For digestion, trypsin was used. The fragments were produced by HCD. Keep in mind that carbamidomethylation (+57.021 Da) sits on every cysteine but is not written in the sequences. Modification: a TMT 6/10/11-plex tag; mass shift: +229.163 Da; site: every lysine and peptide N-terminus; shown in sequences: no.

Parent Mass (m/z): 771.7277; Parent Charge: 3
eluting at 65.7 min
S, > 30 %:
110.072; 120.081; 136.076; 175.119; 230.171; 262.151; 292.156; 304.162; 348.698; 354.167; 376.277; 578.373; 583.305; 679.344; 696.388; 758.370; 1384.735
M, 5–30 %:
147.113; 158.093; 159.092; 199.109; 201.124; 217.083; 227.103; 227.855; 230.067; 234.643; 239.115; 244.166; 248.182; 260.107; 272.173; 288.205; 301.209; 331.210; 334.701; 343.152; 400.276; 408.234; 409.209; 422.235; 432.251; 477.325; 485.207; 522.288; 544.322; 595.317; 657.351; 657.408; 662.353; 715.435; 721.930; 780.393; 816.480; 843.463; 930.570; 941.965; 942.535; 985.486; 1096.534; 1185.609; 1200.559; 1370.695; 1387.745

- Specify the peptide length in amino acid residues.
  Peptide length = 18 residues.

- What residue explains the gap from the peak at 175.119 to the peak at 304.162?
  Subtraction gives 129.043, which matches the residue mass of glutamate (E) (129.043).

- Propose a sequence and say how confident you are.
  THDLFVSNQGNLPEIDER (99%)

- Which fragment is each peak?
  m/z 175.119: y1
m/z 304.162: y2
m/z 758.370: y6
m/z 234.643: b2++
m/z 583.305: b3
m/z 292.156: b3++
m/z 696.388: b4
m/z 348.698: b4++
m/z 843.463: b5
m/z 422.235: b5++
m/z 942.535: b6
m/z 158.093: y1-NH3
m/z 110.072: imm(H)
m/z 120.081: imm(F)
m/z 230.171: cleaved tag

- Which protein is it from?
  Pleiotropic regulator 1 (Tango4, Q9VYQ9), residues 22 to 39.